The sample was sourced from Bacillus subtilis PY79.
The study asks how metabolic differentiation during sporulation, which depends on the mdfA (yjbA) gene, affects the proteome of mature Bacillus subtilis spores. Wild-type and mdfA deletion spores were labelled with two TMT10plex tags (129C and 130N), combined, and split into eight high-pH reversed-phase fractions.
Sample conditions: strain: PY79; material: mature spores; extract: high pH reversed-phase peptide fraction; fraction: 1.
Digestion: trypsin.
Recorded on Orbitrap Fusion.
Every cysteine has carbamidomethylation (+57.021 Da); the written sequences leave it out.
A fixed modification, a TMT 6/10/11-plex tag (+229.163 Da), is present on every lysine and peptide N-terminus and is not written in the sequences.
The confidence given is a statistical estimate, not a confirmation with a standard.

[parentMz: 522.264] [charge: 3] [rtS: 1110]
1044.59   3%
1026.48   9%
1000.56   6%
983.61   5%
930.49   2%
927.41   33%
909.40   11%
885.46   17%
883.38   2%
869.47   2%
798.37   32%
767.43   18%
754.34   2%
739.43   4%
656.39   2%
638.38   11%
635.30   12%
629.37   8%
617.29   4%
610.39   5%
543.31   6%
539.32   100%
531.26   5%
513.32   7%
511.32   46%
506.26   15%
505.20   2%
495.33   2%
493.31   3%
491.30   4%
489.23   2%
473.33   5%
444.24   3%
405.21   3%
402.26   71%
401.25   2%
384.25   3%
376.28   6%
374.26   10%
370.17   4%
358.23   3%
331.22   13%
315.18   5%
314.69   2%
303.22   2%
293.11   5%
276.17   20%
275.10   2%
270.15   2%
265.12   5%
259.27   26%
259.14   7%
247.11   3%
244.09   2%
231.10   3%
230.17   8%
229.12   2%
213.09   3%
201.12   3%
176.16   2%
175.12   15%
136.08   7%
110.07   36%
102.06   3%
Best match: TAHVEYETETR, 99%
Mods: only the fixed ones
Matched intensity: 79%
Bonds covered: 10 of 10
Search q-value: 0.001
Source protein: Elongation factor Tu (tuf, P33166)
Organism: Bacillus subtilis
Neutral mass: 1563.770 Da
Specificity: one end was not made by the enzyme
Assignments:
y_1 +R	175.12
y_2 +T	276.17
y_3 +E	405.21
y_4 +T	506.26
y_5 +E	635.30
y_6 +Y	798.37
y_7 +E	927.41
y_8 +V	1026.48
b_1 +T	331.22
b_2 +A	402.26
b_3 +H	539.32
b_4 +V	638.38
b_5 +E	767.43
b_6 +Y	930.49
y_2-NH3	259.14
y_4-NH3	489.23
y_5-H2O	617.29
y_7-H2O	909.40
b_2-H2O	384.25
a_1	303.22
a_2	374.26
a_3	511.32
a_4	610.39
a_5	739.43
internal VE-CO	201.12
internal ET-H2O	213.09
internal VE	229.12
internal ET	231.10
internal EY-CO	265.12
internal EY-H2O	275.10
internal EY	293.11
E immonium	102.06
H immonium	110.07
Y immonium	136.08
whole tag	230.17